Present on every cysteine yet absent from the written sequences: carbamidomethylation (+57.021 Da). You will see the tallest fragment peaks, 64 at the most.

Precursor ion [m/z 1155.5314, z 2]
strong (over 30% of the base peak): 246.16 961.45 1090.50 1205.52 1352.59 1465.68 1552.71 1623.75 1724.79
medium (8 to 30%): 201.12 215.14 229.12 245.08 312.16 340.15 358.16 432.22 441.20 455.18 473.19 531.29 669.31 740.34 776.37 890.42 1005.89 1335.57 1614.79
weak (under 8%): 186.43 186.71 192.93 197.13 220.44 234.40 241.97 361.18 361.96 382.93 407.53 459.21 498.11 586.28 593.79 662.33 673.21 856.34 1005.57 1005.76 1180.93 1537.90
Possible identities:
#1 EVEDLTASLFDEANNMVADAR	99%
Molecular formula: C96H152N26O38S | Monoisotopic mass: 2309.0482 Da | Precursor error: +0.0 ppm | Cleavages seen: 18 of 20 | Protein match: Rab guanine nucleotide exchange factor SEC2 (SEC2, P17065) | Residues whose order the peaks leave open: E1-V2, A20-R21
Peak identities: [(197.13, "internal LT-H2O"), (201.12, "a2+"), (215.14, "internal LT"), (229.12, "b2+"), (245.08, "internal ED"), (246.16, "y2+"), (340.15, "b3-H2O+"), (358.16, "b3+"), (361.18, "y3+"), (432.22, "y4+"), (455.18, "b4-H2O+"), (459.21, "internal EDLT"), (473.19, "b4+"), (531.29, "y5+"), (586.28, "b5+"), (662.33, "y6+"), (669.31, "b6-H2O+"), (740.34, "b7-H2O+"), (776.37, "y7+"), (890.42, "y8+"), (961.45, "y9+"), (1090.50, "y10+"), (1205.52, "y11+"), (1335.57, "y12-NH3+"), (1352.59, "y12+"), (1465.68, "y13+"), (1552.71, "y14+"), (1623.75, "y15+"), (1724.79, "y16+")]

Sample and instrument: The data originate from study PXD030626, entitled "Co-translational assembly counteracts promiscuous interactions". The specimen is from Saccharomyces cerevisiae. Experimental condition: material: affinity pull-down eluate. Proteins were digested with trypsin. Spectra from Orbitrap Fusion Lumos. Fragment m/z values are singly charged equivalents where a charge could be assigned, and as recorded otherwise.